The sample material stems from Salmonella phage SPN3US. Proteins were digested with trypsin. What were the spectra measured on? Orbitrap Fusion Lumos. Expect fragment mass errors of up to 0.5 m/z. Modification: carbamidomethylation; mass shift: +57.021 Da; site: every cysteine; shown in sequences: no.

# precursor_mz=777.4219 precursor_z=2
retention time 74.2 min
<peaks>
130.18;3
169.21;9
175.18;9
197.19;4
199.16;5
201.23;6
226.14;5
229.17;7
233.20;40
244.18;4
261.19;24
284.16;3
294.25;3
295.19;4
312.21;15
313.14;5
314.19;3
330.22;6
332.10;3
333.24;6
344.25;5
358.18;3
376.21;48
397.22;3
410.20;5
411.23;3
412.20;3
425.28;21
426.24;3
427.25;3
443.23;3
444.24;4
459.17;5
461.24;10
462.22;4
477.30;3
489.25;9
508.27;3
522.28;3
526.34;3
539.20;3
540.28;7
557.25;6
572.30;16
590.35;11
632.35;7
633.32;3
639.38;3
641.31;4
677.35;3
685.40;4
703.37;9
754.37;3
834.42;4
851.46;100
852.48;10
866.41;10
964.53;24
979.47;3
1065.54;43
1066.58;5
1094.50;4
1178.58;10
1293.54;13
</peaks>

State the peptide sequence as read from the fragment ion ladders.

The neutral mass of the precursor (m/z 777.4219, 2+) is 1552.829 Da.

y ladder from the C-terminus, baseline water + proton = 19.018:
y1 175.18: +156.16 = R
y2 312.21: +137.03 = H
y3 425.28: +113.07 = L/I
y4 540.28: +115.00 = D
y5 641.31: +101.03 = T
y6 754.37: +113.06 = L/I
y7 851.46: +97.09 = P
y8 964.53: +113.07 = L/I
y9 1065.54: +101.01 = T
y10 1178.58: +113.04 = L/I
y11 1293.54: +114.96 = D
Subtract the last y ion from the whole peptide (MH+): 260.30 = a mass that would fit E + M, or F + L/I, or L/I + M(+15.99), or P + Y

b series, read from the N-terminus, beginning at a proton (1.007):
b2 261.19: +260.18 = a mass that would fit E + M, or F + L/I, or L/I + M(+15.99), or P + Y
b3 376.21: +115.02 = D
b4 489.25: +113.04 = L/I
b5 590.35: +101.10 = T
b6 703.37: +113.02 = L/I

From these steps alone: [260.18]DLTLPLTDLHR. L = Leu or Ile.

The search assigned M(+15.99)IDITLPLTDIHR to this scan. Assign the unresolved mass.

The gap of 260.18 is M(+15.99)I, calculated 260.119.
Total: 1552.828 Da calculated, 1552.829 Da from the precursor.

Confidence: high
Ions assigned: 175.18 (y1+), 233.20 (a2+), 261.19 (b2+), 294.25 (y2-H2O+), 295.19 (y2-NH3+), 312.21 (y2+), 358.18 (b3-H2O+), 376.21 (b3+), 425.28 (y3+), 461.24 (a4+), 489.25 (b4+), 522.28 (y4-H2O+), 540.28 (y4+), 572.30 (b5-H2O+), 590.35 (b5+), 641.31 (y5+), 685.40 (b6-H2O+), 703.37 (b6+), 754.37 (y6+), 834.42 (y7-NH3+), 851.46 (y7+), 852.48 (y7+ isotope), 964.53 (y8+), 1065.54 (y9+), 1066.58 (y9+ isotope), 1178.58 (y10+), 1293.54 (y11+)